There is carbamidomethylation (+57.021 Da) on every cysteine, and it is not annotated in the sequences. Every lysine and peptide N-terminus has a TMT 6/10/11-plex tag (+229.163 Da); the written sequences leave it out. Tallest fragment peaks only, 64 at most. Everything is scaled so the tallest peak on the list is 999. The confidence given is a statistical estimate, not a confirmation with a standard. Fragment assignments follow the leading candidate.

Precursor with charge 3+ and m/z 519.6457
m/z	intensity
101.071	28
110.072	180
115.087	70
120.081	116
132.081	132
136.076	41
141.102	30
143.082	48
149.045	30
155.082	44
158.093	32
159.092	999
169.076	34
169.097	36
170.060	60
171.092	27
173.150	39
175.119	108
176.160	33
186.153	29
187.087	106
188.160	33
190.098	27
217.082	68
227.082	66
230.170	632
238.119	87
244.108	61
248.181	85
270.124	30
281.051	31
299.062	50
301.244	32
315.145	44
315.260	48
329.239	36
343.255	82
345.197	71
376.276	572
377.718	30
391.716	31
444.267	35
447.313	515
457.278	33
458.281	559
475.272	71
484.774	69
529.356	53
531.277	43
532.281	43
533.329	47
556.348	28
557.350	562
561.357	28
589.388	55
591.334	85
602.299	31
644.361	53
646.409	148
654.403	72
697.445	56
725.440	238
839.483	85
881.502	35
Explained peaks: 159.092 (Imm-W), 230.170 (tag ion), 376.276 (y1), 557.350 (b3), 458.281 (b2), 447.313 (y2), 725.440 (b5), 646.409 (y5), 343.255 (b1), 654.403 (b4), 115.087 (internal AA-CO), 244.108 (internal WG), 697.445 (a5), 589.388 (y4), 529.356 (a3), 143.082 (internal AA), 315.260 (a1), 315.145 (internal AWG), 169.097 (internal PA), 141.102 (internal PA-CO)
Call: LDVPAWGAAAK [99%]
Chemical formula: C67[13C]8H119N15[15N]2O18
Share of listed intensity explained: 67%
Backbone bonds with an ion: 9 of 10
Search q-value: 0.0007
From protein: Uncharacterized protein (EHUX00137_LOCUS36643, A0A7S3WVM5)
Location: 302-312

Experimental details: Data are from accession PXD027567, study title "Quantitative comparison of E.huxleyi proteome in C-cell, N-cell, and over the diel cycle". Organism of origin: Emiliania huxleyi. Digestion of the proteins employed trypsin. Acquisition: HCD on Q Exactive HF.